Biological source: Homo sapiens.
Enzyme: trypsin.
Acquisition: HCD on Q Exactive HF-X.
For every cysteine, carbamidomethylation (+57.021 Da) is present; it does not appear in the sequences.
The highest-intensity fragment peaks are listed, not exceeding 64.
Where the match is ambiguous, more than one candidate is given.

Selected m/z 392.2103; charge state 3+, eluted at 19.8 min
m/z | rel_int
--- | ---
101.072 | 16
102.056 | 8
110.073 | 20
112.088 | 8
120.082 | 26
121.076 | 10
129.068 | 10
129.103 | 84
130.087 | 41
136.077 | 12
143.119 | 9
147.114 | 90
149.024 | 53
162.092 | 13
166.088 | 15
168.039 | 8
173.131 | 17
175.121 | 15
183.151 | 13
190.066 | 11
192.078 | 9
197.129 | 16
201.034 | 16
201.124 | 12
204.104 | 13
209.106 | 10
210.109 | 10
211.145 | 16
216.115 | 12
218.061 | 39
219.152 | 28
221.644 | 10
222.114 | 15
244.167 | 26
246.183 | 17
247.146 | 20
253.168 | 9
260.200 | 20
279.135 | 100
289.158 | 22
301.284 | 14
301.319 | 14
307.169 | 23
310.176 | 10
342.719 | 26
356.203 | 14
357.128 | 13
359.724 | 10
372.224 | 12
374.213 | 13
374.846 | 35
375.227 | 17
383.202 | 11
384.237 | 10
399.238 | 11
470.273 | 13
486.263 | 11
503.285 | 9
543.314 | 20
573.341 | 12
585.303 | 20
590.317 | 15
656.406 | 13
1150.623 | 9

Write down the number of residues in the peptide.
A total of 10 residues.

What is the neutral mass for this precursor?
1173.609 Da, where the mass equals 3 times (m/z − 1.00728).

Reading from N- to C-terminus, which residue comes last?
It is lysine (K).

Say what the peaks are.
147.11 = y1; 260.20 = y2; 375.23 = y3; 503.29 = y4; 590.32 = y5; 399.24 = b3; 470.27 = b4; 585.30 = b5; 129.10 = y1-H2O; 130.09 = y1-NH3; 486.26 = y4-NH3; 253.17 = b2-NH3; 101.07 = imm Q; 102.06 = imm E; 112.09 = imm R-NH3

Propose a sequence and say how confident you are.
1. LREADSQDLK - very strong

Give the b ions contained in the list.
b3, b4 and b5.

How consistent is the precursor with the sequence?
Against the calculated m/z of 392.2069, the error is +8.6 ppm.

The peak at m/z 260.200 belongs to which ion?
That's y2 at m/z 260.200, in other words the last 2 residues (LK), charge 1+.